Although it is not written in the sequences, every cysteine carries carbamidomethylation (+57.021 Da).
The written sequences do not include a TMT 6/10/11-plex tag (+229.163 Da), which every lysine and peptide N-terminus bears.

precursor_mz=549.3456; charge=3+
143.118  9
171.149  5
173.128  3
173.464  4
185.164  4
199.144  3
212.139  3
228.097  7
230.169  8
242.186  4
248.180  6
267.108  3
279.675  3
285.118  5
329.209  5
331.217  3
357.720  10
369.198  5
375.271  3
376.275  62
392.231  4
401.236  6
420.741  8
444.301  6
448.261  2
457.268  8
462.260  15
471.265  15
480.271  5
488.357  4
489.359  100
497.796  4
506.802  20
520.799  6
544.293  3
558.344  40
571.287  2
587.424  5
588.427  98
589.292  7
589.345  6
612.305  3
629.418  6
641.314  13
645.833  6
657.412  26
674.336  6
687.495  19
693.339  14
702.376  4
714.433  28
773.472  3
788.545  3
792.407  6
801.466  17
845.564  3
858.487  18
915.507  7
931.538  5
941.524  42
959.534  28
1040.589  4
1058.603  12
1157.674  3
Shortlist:
1) TLNVGSGTVVIK: secure, 99%
Modifications: only the fixed ones; Formula: C68[13C]8H134N16[15N]2O21; Mass error: -1.8 ppm; Matched intensity: 68%; Protein: Putative lipid-binding protein (CTHT_0056130, G0SC68); Residues: 1421-1432; Taxon: Chaetomium thermophilum; Observed mass: 1645.015 Da; Stretches of unproven order: none
Peak assignments: 489.359 (y2), 588.427 (y3), 376.275 (y1), 941.524 (b8-H2O), 558.344 (b3), 959.534 (b8), 714.433 (b5), 657.412 (b4), 687.495 (y4), 858.487 (b7), 801.466 (b6), 1058.603 (b9), 230.169 (intact tag), 444.301 (b2), 629.418 (a4), 171.149 (internal-VV-CO), 931.538 (a8), 1040.589 (b9-H2O), 788.545 (y5), 199.144 (internal-VV), 773.472 (a6), 1157.674 (b10), 331.217 (b1), 845.564 (y6)

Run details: organism=Thermochaetoides thermophila. The sample: strain: CGMCC 3.17990; material: mycelium; medium: CCM medium; time: 3 days growth; temperature: 30, 50 and 55 °C mixed in one TMT set; fraction: 5. Proteins were cut into peptides with trypsin. The measurements used Q Exactive Plus as the mass spectrometer and HCD for fragmentation.